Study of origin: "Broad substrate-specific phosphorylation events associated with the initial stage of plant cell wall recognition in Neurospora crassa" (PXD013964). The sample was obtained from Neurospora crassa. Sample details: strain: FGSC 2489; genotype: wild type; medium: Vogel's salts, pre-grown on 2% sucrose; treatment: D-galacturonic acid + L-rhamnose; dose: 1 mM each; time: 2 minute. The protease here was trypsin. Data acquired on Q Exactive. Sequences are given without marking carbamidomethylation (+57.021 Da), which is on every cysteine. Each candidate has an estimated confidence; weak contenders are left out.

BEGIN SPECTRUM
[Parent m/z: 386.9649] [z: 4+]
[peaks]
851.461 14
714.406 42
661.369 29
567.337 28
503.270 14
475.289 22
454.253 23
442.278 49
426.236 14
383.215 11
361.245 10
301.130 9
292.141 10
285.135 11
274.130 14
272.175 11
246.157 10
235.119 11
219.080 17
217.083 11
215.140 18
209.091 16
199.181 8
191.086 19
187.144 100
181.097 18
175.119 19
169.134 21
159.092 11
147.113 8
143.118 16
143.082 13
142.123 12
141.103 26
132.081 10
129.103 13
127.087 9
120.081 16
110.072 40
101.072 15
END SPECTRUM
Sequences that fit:
* TIEPVGPHFLAHAR	secure, 99%
Modified residues: none
Mass error: +2.9 ppm
Intensity explained: 49%
Cleavages seen: 9 of 13
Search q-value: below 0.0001
Protein match: Zuotin (NCU03009, Q1K934)
Protein positions: 37-50
Neutral mass: 1543.830 Da
Peaks accounted for: 175.119 is y1 | 246.157 is y2 | 383.215 is y3 | 454.253 is y4 | 567.337 is y5 | 714.406 is y6 | 851.461 is y7 | 426.236 is y7^2 | 503.270 is y9^2 | 215.140 is b2 | 187.144 is a2 | 235.119 is internal PH | 285.135 is internal HF | 292.141 is internal GPH | 110.072 is imm(H) | 120.081 is imm(F)